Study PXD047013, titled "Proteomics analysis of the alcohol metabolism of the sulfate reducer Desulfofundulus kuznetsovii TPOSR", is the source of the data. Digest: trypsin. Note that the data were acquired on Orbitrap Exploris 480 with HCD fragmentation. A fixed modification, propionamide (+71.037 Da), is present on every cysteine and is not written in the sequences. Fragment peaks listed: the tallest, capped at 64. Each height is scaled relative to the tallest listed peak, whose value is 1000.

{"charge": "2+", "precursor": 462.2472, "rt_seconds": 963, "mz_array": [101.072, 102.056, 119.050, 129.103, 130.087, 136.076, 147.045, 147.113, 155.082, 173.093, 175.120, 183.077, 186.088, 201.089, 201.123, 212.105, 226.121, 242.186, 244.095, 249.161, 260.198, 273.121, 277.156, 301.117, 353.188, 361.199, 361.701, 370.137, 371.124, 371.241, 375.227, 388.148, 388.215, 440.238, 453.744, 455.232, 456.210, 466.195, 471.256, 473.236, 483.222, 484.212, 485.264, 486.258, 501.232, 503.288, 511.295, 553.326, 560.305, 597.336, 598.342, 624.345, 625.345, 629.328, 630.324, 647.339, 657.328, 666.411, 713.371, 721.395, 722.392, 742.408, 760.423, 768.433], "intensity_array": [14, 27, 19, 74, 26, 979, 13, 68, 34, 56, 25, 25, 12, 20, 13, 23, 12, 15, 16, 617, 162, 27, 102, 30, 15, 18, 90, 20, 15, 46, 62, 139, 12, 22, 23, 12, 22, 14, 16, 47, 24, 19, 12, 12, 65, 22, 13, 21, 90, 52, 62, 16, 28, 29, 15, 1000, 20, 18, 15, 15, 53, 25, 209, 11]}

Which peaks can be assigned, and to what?
y1 +K at 147.113 | y2 +L at 260.198 | y3 +D at 375.227 | y4 +Q at 503.288 | y5 +G at 560.305 | y6 +S at 647.339 | y7 +L at 760.423 | b2 +YL at 277.156 | y1-H2O at 129.103 | y1-NH3 at 130.087 | y2-H2O at 242.186 | y4-NH3 at 486.258 | y6-H2O at 629.328 | y7-H2O at 742.408 | a2 at 249.161 | int GQ at 186.088 | int LS at 201.123 | int QD at 244.095 | int SGQ at 273.121 | int GQD at 301.117 | int SGQD at 388.148 | imm(Q) at 101.072 | imm(Y) at 136.076

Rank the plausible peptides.
YLSGQDLK (99%)

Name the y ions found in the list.
y1, y2, y3, y4, y5, y6 and y7.

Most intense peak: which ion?
At m/z 647.339 the ion is y6, which denotes the last 6 residues (SGQDLK), charge 1+.

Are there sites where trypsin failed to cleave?
It has none.